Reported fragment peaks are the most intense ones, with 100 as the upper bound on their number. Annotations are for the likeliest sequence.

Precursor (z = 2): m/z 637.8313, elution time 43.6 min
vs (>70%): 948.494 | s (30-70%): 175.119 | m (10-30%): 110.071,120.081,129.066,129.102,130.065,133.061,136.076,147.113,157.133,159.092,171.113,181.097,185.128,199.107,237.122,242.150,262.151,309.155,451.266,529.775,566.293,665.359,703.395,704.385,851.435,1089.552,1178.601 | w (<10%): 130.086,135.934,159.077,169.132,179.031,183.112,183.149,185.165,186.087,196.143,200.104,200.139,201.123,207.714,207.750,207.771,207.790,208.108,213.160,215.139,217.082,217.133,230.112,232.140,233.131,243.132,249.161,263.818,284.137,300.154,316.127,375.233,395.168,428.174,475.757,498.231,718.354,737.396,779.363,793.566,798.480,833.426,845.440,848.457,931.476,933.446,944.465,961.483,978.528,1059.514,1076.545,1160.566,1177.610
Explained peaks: 175.12 [y(1)], 451.27 [y(3)], 566.29 [y(4)], 665.36 [y(5)], 851.44 [y(6)], 948.49 [y(7)], 1076.55 [y(8)], 1177.61 [y(9)], 199.11 [b(2)], 833.43 [y(6)-H2O], 931.48 [y(7)-NH3], 1059.51 [y(8)-NH3], 529.78 [y(8)-H2O 2+], 1160.57 [y(9)-NH3], 181.10 [b(2)-H2O], 309.16 [b(3)-H2O], 171.11 [a(2)], 230.11 [internal TQ], 284.14 [internal PW], 498.23 [internal PWVD], 136.08 [Y immonium], 159.09 [W immonium]
Best hit: PTQPWVDYIR (99%)
PTMs: none; Molecular formula: C60H87N15O16; Calculated mass: 1273.6455 Da; Precursor mass error: +2.0 ppm; Observed mass: 1273.648 Da

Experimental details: Digestion of the proteins employed trypsin. Acquired on Q Exactive with HCD.